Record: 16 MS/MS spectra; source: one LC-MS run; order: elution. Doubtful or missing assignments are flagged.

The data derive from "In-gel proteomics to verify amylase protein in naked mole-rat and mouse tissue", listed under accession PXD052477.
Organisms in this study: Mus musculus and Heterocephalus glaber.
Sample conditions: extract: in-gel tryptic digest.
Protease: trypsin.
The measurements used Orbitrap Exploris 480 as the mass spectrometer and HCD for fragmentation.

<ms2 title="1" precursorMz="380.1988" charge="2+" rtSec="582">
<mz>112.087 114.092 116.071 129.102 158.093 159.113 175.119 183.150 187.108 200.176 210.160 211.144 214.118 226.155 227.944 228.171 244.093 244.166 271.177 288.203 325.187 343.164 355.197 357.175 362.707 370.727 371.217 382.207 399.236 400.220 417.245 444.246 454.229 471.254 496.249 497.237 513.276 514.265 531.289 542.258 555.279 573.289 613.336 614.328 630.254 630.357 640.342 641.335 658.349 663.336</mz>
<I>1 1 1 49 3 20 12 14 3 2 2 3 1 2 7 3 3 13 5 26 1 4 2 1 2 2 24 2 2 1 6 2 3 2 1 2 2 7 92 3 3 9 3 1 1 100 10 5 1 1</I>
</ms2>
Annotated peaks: -
Candidates: unassigned
Precursor neutral mass: 758.383 Da

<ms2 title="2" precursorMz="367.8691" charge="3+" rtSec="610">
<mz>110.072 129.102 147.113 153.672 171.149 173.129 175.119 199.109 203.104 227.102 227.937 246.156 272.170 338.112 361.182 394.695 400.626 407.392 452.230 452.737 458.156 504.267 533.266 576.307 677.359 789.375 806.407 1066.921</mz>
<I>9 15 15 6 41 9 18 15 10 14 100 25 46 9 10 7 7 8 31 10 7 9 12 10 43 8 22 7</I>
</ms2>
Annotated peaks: 175.119 is y_1+, 246.156 is y_2+, 361.182 is y_3+, 576.307 is y_5+, 677.359 is y_6+, 806.407 is y_7+, 452.230 is y_8++, 789.375 is y_7-NH3+, 394.695 is y_7-H2O++, 171.149 is a_2+, 199.109 is PE-CO internal, 227.102 is PE internal
Candidates:
1) VVPETSKDAR (confident)
Explained intensity: 47% | Precursor neutral mass: 1100.585 Da

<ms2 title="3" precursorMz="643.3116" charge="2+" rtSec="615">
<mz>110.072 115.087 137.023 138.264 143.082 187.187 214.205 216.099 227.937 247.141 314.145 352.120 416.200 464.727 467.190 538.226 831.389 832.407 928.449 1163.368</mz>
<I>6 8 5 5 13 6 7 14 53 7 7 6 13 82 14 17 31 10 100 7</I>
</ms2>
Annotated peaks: 831.389 is y_8+, 416.200 is y_8++, 928.449 is y_9+, 464.727 is y_9++, 143.082 is b_2+, 115.087 is a_2+, 216.099 is SQ internal
Candidates:
1) AASQPPNSTEAGR (fairly confident)
Explained intensity: 63% | Organism: Heterocephalus glaber | Precursor neutral mass: 1284.609 Da

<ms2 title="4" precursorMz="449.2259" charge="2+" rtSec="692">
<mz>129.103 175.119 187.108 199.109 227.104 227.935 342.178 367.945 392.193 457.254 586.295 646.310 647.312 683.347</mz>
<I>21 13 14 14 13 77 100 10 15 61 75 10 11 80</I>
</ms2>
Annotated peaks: 175.119 is y_1+, 457.254 is y_4+, 586.295 is y_5+, 683.347 is y_6+, 342.178 is y_6++, 187.108 is a_2+, 199.109 is PE-CO internal, 227.104 is PE internal
Candidates:
1) VDPEANPR (fairly confident)
Explained intensity: 72% | Organism: Heterocephalus glaber | Precursor neutral mass: 896.437 Da

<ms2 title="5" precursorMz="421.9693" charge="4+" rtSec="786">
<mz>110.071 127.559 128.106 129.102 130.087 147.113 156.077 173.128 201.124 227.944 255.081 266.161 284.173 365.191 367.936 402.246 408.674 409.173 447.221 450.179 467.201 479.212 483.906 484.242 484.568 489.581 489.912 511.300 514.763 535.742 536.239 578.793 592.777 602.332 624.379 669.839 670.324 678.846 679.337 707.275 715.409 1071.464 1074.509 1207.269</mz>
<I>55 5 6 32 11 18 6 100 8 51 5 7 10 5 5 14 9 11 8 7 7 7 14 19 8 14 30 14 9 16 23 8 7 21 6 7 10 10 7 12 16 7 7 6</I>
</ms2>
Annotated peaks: 147.113 is y_1+, 284.173 is y_2+, 511.300 is y_4+, 624.379 is y_5+, 678.846 is y_12++, 201.124 is b_2+, 129.102 is y_1-H2O+, 130.087 is y_1-NH3+, 266.161 is y_2-H2O+, 669.839 is y_12-H2O++, 173.128 is a_2+, 110.071 is imm H
Candidates:
1) TVQGSGHQEHINIHK (fairly confident)
Explained intensity: 42% | Precursor neutral mass: 1683.848 Da

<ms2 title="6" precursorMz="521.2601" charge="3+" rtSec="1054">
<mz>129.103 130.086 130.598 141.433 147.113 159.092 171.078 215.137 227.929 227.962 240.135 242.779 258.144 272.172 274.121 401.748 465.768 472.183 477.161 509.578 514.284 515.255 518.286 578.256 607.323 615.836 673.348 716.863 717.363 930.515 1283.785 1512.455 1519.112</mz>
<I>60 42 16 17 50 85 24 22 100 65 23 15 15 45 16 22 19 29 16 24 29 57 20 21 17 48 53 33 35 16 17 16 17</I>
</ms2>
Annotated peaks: 147.113 is y_1+, 518.286 is y_4+, 401.748 is y_6++, 465.768 is y_7++, 615.836 is y_9++, 673.348 is y_10++, 716.863 is y_11++, 129.103 is y_1-H2O+, 130.086 is y_1-NH3+, 258.144 is y_2-H2O+, 514.284 is y_8-NH3++, 607.323 is y_9-NH3++, 578.256 is b_9-H2O++, 515.255 is p-H2O+++, 159.092 is imm W, 717.363 is y_11++ 13C
Candidates:
1) ESDWNQRKELEK (confident)
Explained intensity: 56% | Precursor neutral mass: 1560.758 Da

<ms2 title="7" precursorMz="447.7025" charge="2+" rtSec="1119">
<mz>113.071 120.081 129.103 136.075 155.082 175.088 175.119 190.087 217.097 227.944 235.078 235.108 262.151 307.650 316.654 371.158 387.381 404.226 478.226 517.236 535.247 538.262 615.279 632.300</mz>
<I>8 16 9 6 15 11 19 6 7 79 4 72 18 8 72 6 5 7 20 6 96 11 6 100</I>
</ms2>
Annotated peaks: 175.119 is y_1+, 262.151 is y_2+, 478.226 is y_4+, 535.247 is y_5+, 632.300 is y_6+, 316.654 is y_6++, 517.236 is y_5-H2O+, 615.279 is y_6-NH3+, 307.650 is y_6-H2O++, 235.108 is a_2+, 155.082 is PG internal, 371.158 is PGSE internal, 120.081 is imm F
Candidates:
1) DFPGSESR (fairly confident)
Explained intensity: 75% | Organism: Heterocephalus glaber | Precursor neutral mass: 893.390 Da

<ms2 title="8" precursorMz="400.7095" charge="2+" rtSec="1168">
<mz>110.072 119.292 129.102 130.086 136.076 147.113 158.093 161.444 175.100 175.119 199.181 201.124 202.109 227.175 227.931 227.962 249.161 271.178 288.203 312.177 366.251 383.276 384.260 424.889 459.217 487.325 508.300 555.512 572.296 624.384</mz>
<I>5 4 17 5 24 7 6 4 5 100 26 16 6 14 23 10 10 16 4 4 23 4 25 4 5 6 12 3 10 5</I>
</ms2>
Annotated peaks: -
Candidates: unknown
Precursor neutral mass: 799.404 Da

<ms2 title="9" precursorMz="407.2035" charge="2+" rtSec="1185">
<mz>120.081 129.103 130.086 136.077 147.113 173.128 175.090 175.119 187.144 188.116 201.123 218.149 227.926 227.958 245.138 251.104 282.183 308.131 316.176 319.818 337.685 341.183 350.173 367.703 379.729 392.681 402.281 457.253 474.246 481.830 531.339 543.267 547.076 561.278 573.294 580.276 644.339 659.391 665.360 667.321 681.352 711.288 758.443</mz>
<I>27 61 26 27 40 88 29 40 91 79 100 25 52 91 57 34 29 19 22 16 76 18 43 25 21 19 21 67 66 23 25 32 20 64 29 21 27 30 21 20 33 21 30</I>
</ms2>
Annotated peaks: -
Candidates: no reliable match
Precursor neutral mass: 812.392 Da

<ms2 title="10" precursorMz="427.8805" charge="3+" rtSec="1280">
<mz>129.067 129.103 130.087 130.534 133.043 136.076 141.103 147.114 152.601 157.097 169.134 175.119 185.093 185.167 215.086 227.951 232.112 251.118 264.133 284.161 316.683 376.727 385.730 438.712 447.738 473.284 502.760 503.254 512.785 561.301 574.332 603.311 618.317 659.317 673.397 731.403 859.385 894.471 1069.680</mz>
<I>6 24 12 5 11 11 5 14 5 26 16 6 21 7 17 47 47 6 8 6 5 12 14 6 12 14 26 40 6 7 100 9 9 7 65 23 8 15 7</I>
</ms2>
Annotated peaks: 147.114 is y_1+, 618.317 is y_5+, 731.403 is y_6+, 894.471 is y_7+, 447.738 is y_7++, 561.301 is y_9++, 129.103 is y_1-H2O+, 130.087 is y_1-NH3+, 502.760 is y_8-H2O++, 503.254 is y_8-NH3++, 133.043 is a_1+, 232.112 is a_2+, 136.076 is imm Y
Candidates:
1) C(+57.02)VQYLDRAEK (fairly confident)
Explained intensity: 37% | Precursor neutral mass: 1280.620 Da

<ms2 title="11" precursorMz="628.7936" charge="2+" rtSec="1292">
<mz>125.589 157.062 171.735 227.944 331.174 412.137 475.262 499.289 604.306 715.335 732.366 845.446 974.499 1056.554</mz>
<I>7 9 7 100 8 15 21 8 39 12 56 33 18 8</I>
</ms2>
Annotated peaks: -
Candidates: not identified
Precursor neutral mass: 1255.573 Da

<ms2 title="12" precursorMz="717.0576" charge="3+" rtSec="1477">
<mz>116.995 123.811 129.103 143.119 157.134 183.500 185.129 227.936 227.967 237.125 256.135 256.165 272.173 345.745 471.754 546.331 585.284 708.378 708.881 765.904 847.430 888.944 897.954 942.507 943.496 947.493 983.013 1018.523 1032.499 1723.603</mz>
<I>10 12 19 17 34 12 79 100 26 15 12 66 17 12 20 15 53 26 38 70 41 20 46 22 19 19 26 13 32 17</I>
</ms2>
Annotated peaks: 847.430 is y_13++, 947.493 is y_15++, 983.013 is y_16++, 1018.523 is y_17++, 185.129 is b_2+, 256.165 is b_3+, 157.134 is a_2+
Candidates:
1) LAAISNTVLFLEEYYKFK (tentative)
Precursor neutral mass: 2148.151 Da

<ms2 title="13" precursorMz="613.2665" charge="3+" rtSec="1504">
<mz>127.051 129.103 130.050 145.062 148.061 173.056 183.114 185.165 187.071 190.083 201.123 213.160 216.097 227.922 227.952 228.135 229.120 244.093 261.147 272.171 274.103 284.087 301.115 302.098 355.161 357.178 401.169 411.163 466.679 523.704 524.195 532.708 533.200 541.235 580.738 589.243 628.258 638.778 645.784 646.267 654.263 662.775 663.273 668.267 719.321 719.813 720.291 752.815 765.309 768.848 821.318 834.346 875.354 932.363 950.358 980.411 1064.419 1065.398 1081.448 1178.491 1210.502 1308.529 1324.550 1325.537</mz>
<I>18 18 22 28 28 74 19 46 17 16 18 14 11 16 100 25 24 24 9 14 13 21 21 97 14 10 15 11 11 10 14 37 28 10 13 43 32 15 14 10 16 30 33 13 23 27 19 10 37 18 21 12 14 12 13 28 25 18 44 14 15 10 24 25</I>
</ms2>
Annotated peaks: -
Candidates: unknown
Precursor neutral mass: 1836.778 Da
Part of the spectrum fits: DGQVINETSQHHDDLE (3+, m/z 612.94): 148.061 is y_1+, 173.056 is b_2+, 261.147 is y_2+, 301.115 is b_3+, 628.258 is y_5+, 980.411 is y_8+, 1081.448 is y_9+, 1210.502 is y_10+

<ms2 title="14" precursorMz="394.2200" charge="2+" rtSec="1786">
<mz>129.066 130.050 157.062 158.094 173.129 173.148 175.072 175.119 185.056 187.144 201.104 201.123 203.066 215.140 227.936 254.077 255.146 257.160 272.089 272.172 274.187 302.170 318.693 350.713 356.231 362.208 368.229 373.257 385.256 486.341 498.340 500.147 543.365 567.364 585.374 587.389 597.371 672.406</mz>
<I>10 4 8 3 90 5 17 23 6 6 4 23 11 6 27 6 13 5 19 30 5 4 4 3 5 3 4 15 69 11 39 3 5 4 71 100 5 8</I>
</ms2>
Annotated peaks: 175.119 is y_1+, 272.172 is y_2+, 385.256 is y_3+, 585.374 is y_5+, 672.406 is y_6+, 203.066 is b_2+, 158.094 is y_1-NH3+, 255.146 is y_2-NH3+, 368.229 is y_3-NH3+, 567.364 is y_5-H2O+, 185.056 is b_2-H2O+, 175.072 is a_2+
Candidates:
1) DSTVLPR (fairly confident)
Explained intensity: 38% | Precursor neutral mass: 786.425 Da

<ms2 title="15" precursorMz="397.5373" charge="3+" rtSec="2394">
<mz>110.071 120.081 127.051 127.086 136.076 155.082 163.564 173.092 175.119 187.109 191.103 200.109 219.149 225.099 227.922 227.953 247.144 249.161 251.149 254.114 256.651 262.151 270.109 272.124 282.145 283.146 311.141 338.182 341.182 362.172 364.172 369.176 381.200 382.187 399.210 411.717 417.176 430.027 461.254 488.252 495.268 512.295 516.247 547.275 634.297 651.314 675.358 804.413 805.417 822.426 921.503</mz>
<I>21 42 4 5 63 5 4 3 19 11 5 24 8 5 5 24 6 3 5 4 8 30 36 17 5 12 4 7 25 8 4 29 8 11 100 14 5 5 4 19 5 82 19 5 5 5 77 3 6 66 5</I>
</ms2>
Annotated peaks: 175.119 is y_1+, 262.151 is y_2+, 399.210 is y_3+, 200.109 is y_3++, 512.295 is y_4+, 256.651 is y_4++, 675.358 is y_5+, 338.182 is y_5++, 516.247 is b_5+, 381.200 is y_3-H2O+, 382.187 is y_3-NH3+, 191.103 is y_3-H2O++, 495.268 is y_4-NH3+, 488.252 is a_5+, 225.099 is HS internal, 251.149 is IH internal, 110.071 is imm H, 136.076 is imm Y
Candidates:
1) MAVVDYIHSR (doubtful)
2) MAVVDIYHSR (doubtful)
These differ by one swap of neighbours.
Precursor neutral mass: 1189.590 Da

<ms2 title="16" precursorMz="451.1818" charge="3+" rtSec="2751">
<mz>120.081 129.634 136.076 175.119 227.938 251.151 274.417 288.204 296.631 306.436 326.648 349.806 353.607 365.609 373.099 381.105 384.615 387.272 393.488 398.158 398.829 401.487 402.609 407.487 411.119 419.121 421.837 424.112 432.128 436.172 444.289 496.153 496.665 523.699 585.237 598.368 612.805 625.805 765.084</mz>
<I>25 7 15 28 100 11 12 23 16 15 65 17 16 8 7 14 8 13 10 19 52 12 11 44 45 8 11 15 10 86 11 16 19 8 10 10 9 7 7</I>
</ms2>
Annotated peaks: -
Candidates: unassigned
Precursor neutral mass: 1350.524 Da